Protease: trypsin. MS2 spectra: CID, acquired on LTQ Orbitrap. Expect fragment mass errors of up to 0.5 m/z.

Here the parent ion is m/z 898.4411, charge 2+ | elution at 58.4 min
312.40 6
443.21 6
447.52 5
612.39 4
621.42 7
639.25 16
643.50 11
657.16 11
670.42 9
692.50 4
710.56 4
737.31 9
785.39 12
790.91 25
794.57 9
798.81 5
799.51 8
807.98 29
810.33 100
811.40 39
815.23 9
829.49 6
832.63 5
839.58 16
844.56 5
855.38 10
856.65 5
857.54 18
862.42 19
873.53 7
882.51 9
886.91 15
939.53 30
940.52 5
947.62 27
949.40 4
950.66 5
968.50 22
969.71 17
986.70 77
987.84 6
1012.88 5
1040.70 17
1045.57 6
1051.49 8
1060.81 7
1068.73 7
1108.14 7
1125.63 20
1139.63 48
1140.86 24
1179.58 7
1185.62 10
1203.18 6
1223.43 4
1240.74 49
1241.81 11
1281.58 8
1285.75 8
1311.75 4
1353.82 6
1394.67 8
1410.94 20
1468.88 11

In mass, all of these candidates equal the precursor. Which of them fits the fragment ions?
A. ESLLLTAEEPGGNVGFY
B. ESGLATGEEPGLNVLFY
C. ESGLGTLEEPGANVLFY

ESLLLTAEEPGGNVGFY, option A.

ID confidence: 99%
Peak assignments: 810.33 (y8); 986.70 (b9); 1240.74 (y12); 1139.63 (y11); 811.40 (y8 iso1); 939.53 (y9); 968.50 (b9-H2O); 1410.94 (b14); 857.54 (b8); 839.58 (b8-H2O); 639.25 (y6-NH3 or b6-H2O); 1241.81 (y12 iso1); 1051.49 (y10-NH3); 1068.73 (y10); 1179.58 (b12-H2O); 987.84 (b9 iso1); 312.40 (b3-H2O); 829.49 (a8); 443.21 (b4); 1353.82 (y13); 940.52 (y9 iso1); 710.56 (b7-H2O); 1311.75 (b13)